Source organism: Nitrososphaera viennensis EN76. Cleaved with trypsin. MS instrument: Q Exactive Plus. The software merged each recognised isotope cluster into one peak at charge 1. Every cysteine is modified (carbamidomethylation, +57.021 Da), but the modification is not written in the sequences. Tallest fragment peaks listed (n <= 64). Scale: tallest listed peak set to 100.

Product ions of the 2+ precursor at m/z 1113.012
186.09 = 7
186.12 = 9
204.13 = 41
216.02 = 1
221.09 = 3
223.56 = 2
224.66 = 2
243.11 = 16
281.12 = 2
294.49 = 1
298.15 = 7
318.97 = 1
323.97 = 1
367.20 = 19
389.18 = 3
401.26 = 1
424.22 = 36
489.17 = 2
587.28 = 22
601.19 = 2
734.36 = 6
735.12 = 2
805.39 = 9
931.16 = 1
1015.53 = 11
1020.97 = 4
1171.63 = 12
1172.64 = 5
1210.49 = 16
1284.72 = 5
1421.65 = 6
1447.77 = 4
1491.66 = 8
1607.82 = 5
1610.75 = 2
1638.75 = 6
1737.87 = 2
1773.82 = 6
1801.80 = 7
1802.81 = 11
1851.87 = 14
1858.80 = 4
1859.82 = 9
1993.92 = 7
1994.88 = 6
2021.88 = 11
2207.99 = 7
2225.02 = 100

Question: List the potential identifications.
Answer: ANGMDECYIRPIAFYGYGK
Confidence: 99%

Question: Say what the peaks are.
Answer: [(186.09, "b2"), (186.12, "y2-H2O"), (204.13, "y2"), (221.09, "YG internal"), (243.11, "b3"), (367.20, "y3"), (424.22, "y4"), (489.17, "b5"), (587.28, "y5"), (601.19, "b6-NH3"), (734.36, "y6"), (805.39, "y7"), (1015.53, "y9"), (1171.63, "y10"), (1210.49, "b10"), (1284.72, "y11"), (1447.77, "y12"), (1491.66, "b13"), (1607.82, "y13"), (1610.75, "a14"), (1638.75, "b14"), (1801.80, "b15"), (1802.81, "b15 isotope"), (1851.87, "y15"), (1858.80, "b16"), (2021.88, "b17"), (2225.02, "parent")]

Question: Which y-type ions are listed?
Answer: y2, y3, y4, y5, y6, y7, y9, y10, y11, y12, y13 and y15.